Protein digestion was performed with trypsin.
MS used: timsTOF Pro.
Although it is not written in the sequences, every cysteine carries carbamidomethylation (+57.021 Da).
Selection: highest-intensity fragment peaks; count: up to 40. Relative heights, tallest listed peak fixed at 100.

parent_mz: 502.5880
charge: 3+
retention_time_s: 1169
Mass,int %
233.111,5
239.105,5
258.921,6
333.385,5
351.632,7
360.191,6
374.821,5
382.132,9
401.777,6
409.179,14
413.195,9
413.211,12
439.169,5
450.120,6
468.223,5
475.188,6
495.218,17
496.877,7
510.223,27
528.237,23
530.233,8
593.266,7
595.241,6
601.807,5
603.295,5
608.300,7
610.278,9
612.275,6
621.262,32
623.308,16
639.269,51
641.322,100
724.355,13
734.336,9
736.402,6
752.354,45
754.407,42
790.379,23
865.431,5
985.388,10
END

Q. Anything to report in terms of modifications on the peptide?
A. No, nothing to report.

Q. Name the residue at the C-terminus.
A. Lysine, K.

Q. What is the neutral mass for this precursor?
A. 1504.742 Da, which is the difference m/z − 1.00728 multiplied by 3.

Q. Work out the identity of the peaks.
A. 413.211 y3; 528.237 y4; 641.322 y5; 754.407 y6; 409.179 b4; 510.223 b5; 639.269 b6; 752.354 b7; 865.431 b8; 623.308 y5-H2O; 736.402 y6-H2O; 621.262 b6-H2O; 734.336 b7-H2O; 724.355 a7; 382.132 int. DHE; 495.218 int. LDHE

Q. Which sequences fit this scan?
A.
#1 AAHETEIILDHEK	99%